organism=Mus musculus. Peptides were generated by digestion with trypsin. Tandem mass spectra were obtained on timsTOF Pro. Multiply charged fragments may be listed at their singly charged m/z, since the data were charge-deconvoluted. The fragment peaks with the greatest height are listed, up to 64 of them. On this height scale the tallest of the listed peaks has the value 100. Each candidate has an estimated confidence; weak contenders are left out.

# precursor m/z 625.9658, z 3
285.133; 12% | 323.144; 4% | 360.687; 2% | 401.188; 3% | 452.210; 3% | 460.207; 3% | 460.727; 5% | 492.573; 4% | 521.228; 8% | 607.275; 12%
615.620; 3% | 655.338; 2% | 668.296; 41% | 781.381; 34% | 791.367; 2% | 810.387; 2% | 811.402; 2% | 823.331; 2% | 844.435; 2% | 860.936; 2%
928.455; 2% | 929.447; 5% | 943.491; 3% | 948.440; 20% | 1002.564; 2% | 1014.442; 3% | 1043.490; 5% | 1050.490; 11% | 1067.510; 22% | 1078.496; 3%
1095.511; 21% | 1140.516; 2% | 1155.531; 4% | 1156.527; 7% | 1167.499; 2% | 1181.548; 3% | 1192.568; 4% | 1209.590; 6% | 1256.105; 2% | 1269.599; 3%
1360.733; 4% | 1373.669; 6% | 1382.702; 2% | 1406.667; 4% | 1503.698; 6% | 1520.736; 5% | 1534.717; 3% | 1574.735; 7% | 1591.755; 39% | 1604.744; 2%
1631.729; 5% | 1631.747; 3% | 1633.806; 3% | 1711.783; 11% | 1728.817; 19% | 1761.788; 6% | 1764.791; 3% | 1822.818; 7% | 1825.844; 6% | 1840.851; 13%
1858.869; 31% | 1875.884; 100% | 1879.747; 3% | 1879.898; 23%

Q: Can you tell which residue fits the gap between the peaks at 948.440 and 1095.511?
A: The interval measures 147.071 and matches phenylalanine (F), residue mass 147.068.

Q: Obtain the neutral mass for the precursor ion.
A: It is 1874.876 Da, since (m/z − 1.00728) × 3 gives that value.

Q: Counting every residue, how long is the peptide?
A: Peptide length = 15 residues.

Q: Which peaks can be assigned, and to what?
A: {"285.133": "b2", "323.144": "HGGA internal", "360.687": "b7++", "452.210": "b5-H2O", "521.228": "y3", "607.275": "b6", "668.296": "y4", "781.381": "y5", "928.455": "y6", "948.440": "b9", "1067.510": "a10", "1078.496": "b10-NH3", "1095.511": "b10", "1156.527": "y8", "1269.599": "y9", "1406.667": "y10", "1534.717": "y12", "1574.735": "y13-NH3", "1591.755": "y13", "1711.783": "y14-NH3", "1728.817": "y14", "1875.884": "precursor"}

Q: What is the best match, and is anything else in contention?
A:
  FHGGAHLNNFLFWC[+57.0215]R, 99%

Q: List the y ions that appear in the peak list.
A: y3, y4, y5, y6, y8, y9, y10, y12, y13 and y14.

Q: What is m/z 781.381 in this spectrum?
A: Ion: y5. m/z: 781.381. Corresponds to the last 5 residues (LFWCR), charge 1+.